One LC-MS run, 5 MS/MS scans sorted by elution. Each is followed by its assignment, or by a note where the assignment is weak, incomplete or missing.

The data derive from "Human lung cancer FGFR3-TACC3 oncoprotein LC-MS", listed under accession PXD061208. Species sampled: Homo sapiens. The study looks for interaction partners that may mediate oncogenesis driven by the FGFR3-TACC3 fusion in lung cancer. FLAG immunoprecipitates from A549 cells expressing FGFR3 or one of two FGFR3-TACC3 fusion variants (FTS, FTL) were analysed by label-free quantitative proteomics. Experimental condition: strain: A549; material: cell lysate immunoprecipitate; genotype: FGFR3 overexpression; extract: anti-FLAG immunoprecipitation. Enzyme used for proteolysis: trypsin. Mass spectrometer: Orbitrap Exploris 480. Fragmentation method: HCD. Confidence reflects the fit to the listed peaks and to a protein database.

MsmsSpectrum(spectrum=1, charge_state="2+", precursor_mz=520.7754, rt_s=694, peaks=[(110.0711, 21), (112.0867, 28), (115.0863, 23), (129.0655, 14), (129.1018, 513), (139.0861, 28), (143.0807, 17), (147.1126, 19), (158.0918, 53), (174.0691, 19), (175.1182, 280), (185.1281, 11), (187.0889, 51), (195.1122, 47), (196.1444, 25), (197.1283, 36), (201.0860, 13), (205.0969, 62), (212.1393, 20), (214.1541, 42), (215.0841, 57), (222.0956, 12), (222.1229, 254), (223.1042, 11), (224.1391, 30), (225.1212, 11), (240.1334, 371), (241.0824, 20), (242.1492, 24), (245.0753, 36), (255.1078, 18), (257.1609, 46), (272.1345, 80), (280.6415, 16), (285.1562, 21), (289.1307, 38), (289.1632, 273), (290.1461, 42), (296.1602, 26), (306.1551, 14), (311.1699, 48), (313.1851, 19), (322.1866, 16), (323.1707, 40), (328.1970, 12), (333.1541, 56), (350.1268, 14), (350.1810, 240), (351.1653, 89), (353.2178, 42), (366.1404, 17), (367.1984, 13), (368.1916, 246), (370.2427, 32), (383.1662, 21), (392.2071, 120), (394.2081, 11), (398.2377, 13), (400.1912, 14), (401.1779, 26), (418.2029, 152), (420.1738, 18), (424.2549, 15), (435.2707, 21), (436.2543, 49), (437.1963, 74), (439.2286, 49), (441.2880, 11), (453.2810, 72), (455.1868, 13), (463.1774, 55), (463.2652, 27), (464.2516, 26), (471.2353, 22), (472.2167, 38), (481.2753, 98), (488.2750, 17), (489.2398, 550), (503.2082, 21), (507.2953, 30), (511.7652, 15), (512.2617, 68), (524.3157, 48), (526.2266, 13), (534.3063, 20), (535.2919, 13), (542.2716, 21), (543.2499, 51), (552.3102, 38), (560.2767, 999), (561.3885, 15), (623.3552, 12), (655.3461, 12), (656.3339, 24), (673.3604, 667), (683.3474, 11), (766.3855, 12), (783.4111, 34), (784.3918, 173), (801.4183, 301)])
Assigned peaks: 112.0867 [immonium R-NH3], 115.0863 [int. AA-CO], 143.0807 [int. AA], 158.0918 [y1-NH3], 175.1182 [y1], 185.1281 [int. LA], 201.0860 [int. AE], 212.1393 [a2], 214.1541 [int. QL-CO], 222.1229 [b2-H2O], 223.1042 [b2-NH3], 240.1334 [b2], 242.1492 [int. QL], 257.1609 [int. KQ], 272.1345 [y2-NH3], 280.6415 [y5++], 289.1632 [y2], 313.1851 [int. QLA], 350.1810 [b3-H2O], 351.1653 [b3-NH3], 368.1916 [b3], 370.2427 [int. KQL], 392.2071 [y7-H2O++], 400.1912 [y3-H2O], 401.1779 [y3-NH3], 418.2029 [y3], 453.2810 [a4], 463.2652 [b4-H2O], 464.2516 [b4-NH3], 472.2167 [y4-NH3], 481.2753 [b4], 489.2398 [y4], 511.7652 [precursor-H2O++], 512.2617 [precursor-NH3++], 524.3157 [a5], 534.3063 [b5-H2O], 542.2716 [y5-H2O], 543.2499 [y5-NH3], 552.3102 [b5], 560.2767 [y5], 623.3552 [b6], 655.3461 [y6-H2O], 656.3339 [y6-NH3], 673.3604 [y6], 783.4111 [y7-H2O], 784.3918 [y7-NH3], 801.4183 [y7]
Best hit: [Glu->pyro-Glu]-EKQLAAENR
How sure: moderate

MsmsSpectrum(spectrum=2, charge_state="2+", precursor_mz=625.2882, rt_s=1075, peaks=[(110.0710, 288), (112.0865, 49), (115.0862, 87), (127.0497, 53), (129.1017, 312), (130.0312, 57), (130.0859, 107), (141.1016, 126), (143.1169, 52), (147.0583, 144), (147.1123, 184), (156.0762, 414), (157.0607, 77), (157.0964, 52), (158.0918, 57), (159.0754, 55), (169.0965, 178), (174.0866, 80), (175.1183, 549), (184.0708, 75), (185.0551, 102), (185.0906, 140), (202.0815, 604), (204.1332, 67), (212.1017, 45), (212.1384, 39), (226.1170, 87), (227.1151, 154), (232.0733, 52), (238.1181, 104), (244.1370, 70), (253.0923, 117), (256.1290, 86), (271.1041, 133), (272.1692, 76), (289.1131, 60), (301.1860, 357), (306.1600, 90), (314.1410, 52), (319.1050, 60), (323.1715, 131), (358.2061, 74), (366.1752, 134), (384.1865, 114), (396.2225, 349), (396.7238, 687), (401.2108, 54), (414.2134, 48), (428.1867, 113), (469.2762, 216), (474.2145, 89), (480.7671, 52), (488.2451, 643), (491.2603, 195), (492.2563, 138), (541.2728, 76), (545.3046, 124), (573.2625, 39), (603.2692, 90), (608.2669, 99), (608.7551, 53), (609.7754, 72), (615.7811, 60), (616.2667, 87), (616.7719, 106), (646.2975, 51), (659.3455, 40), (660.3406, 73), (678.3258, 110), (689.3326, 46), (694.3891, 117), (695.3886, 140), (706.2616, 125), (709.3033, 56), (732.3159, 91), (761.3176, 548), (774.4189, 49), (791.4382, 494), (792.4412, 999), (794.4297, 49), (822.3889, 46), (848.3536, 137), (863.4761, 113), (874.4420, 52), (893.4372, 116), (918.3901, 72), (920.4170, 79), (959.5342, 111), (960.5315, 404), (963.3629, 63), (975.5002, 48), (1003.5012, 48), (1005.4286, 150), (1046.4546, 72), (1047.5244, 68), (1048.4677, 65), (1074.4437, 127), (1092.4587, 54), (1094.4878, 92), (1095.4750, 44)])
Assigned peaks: 112.0865 [immonium R-NH3], 158.0918 [y1-NH3], 175.1183 [y1], 227.1151 [b2-NH3], 244.1370 [b2], 314.1410 [b3-NH3], 384.1865 [y3-NH3], 401.2108 [y3], 488.2451 [y4], 603.2692 [y5], 615.7811 [precursor-H2O++], 616.2667 [precursor-NH3++], 616.7719 [precursor-NH3++ isotope], 646.2975 [b5], 732.3159 [y6], 761.3176 [b6], 848.3536 [b7], 918.3901 [y7], 1005.4286 [y8], 1046.4546 [a9], 1074.4437 [b9]
Best hit: SRSWEDSPER selected as M+1
How sure: high
Molecular formula: C51H77N17O20
Stretches of unproven order: S1-R2, P8-E9

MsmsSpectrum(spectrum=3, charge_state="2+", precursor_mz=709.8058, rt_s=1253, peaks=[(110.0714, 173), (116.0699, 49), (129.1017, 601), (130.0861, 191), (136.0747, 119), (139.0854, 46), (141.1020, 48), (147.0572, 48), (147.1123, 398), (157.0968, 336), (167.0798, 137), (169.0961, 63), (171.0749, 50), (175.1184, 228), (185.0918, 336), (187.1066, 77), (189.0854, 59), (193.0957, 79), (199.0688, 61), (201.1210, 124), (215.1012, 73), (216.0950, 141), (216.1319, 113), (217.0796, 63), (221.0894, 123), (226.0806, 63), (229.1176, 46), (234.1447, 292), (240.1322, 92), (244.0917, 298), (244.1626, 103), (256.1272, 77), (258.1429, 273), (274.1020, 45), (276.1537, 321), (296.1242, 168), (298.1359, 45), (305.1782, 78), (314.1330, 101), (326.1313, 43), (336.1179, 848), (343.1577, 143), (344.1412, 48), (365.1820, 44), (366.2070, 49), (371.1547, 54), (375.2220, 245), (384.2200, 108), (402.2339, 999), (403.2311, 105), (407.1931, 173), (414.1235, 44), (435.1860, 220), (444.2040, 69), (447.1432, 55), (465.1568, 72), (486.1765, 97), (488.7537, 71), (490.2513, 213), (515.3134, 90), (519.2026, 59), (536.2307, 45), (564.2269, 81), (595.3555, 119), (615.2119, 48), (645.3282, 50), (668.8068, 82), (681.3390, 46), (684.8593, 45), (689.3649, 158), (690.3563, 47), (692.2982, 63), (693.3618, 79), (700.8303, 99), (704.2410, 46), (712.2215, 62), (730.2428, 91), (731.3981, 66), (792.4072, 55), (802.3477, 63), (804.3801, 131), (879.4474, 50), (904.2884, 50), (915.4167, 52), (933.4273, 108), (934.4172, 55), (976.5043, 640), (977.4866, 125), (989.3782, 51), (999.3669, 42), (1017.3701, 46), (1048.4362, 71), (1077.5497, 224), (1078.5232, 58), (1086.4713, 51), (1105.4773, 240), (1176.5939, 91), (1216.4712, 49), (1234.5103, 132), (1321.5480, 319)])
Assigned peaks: 129.1017 [y1-H2O], 130.0861 [y1-NH3], 147.1123 [y1], 157.0968 [a2], 167.0798 [b2-H2O], 185.0918 [b2], 216.1319 [y2-H2O], 234.1447 [y2], 256.1272 [int. PAS], 274.1020 [int. SEG], 296.1242 [b3-H2O], 305.1782 [y3], 314.1330 [b3], 343.1577 [a4], 371.1547 [b4], 384.2200 [y4-H2O], 402.2339 [y4], 486.1765 [b5], 515.3134 [y5], 615.2119 [b6], 689.3649 [y6], 730.2428 [b7], 804.3801 [y7], 904.2884 [b8], 915.4167 [y8-H2O], 933.4273 [y8], 989.3782 [a9], 999.3669 [b9-H2O], 1017.3701 [b9], 1048.4362 [y9], 1105.4773 [y10], 1234.5103 [y11], 1321.5480 [y12]
Best hit: PSEGDEDC[+71.0371]LPASK
How sure: high
Source protein: Ribonuclease P protein subunit p30 (RPP30, P78346)

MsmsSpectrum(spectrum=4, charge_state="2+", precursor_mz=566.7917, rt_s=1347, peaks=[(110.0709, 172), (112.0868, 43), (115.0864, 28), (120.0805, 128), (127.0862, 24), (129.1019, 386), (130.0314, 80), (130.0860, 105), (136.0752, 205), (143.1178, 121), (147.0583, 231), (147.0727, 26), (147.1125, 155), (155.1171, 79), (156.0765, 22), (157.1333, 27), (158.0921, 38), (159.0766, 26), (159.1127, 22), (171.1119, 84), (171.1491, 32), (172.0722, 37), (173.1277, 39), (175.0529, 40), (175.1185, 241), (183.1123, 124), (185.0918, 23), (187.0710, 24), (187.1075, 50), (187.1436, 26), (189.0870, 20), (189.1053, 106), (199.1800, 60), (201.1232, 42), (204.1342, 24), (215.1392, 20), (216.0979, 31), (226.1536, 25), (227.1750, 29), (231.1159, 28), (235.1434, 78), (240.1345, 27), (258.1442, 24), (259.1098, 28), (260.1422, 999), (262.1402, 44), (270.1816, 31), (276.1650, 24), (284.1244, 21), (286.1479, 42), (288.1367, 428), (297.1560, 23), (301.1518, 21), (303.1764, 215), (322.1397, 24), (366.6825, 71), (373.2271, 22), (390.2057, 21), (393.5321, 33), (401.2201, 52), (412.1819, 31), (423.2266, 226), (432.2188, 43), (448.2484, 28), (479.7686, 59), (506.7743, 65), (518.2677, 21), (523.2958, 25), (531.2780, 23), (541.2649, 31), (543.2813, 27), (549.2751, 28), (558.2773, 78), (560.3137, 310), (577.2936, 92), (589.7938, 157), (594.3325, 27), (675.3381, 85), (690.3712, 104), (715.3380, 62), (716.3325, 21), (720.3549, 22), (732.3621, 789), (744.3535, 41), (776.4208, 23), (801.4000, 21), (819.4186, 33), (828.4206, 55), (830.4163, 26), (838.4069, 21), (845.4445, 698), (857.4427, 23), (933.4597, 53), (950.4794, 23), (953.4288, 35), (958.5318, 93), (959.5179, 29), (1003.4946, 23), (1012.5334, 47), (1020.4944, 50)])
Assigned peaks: 112.0868 [immonium R-NH3], 143.1178 [int. IG-CO], 147.0583 [a1], 158.0921 [y1-NH3], 171.1119 [int. IG], 175.1185 [y1], 199.1800 [int. LI-CO], 227.1750 [int. LI], 240.1345 [int. KE-H2O], 258.1442 [int. KE], 260.1422 [a2], 286.1479 [y2-NH3], 288.1367 [b2], 301.1518 [int. GDK], 303.1764 [y2], 366.6825 [y6++], 373.2271 [a3], 401.2201 [b3], 423.2266 [y7++], 432.2188 [y3], 479.7686 [y8++], 543.2813 [y4-NH3], 558.2773 [precursor-NH3++], 560.3137 [y4], 675.3381 [y5], 715.3380 [y6-NH3], 732.3621 [y6], 828.4206 [y7-NH3], 845.4445 [y7], 958.5318 [y8]
Best hit: C[+71.0371]LIGDKEQR
How sure: high
Source protein: SWI/SNF-related matrix-associated actin-dependent regulator of chromatin subfamily A member 5 (SMARCA5, O60264)

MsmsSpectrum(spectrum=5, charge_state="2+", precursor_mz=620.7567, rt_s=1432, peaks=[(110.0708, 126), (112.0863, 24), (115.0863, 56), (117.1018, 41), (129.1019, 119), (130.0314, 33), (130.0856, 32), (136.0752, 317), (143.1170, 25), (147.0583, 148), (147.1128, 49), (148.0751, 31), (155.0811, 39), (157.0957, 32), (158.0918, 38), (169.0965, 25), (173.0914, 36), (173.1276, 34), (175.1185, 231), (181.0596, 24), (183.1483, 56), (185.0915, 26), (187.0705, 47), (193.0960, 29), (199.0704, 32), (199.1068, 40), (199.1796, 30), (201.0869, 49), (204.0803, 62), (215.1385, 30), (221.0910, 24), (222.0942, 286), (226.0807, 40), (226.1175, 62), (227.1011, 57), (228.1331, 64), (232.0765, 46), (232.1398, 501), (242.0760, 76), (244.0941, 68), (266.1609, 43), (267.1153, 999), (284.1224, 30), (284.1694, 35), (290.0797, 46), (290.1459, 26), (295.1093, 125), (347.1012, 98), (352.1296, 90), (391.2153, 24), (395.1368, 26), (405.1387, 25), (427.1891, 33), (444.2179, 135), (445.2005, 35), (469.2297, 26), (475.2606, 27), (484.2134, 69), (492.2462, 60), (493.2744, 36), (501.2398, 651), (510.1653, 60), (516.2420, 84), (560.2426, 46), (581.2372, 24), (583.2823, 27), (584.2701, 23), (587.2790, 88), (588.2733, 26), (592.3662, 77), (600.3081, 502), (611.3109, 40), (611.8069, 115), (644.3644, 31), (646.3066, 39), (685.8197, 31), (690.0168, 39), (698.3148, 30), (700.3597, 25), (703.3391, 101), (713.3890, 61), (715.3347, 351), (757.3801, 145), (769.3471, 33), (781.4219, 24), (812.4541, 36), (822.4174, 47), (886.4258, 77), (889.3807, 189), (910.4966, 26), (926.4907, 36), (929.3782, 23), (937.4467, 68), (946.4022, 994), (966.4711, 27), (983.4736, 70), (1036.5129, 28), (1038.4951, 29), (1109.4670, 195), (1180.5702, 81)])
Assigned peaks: 112.0863 [immonium R-NH3], 129.1019 [int. VG-CO], 136.0752 [immonium Y], 155.0811 [int. GP], 157.0957 [int. VG], 158.0918 [y1-NH3], 175.1185 [y1], 193.0960 [int. YG-CO], 204.0803 [int. GC[+71.0371]-CO], 221.0910 [int. YG], 232.0765 [int. GC[+71.0371]], 232.1398 [y2], 267.1153 [a2], 290.0797 [int. C[+71.0371]D], 295.1093 [b2], 347.1012 [int. GC[+71.0371]D], 352.1296 [b3], 395.1368 [int. YGC[+71.0371]], 427.1891 [y4-NH3], 444.2179 [y4], 484.2134 [y5-NH3], 501.2398 [y5], 510.1653 [int. YGC[+71.0371]D], 583.2823 [y6-NH3], 600.3081 [y6], 698.3148 [y7-NH3], 715.3347 [y7], 889.3807 [y8], 929.3782 [y9-NH3], 946.4022 [y9], 1109.4670 [y10]
Best hit: MYGC[+71.0371]DVGPDGR
How sure: high
Source protein: HLA class I histocompatibility antigen, B alpha chain (HLA-B, P01889)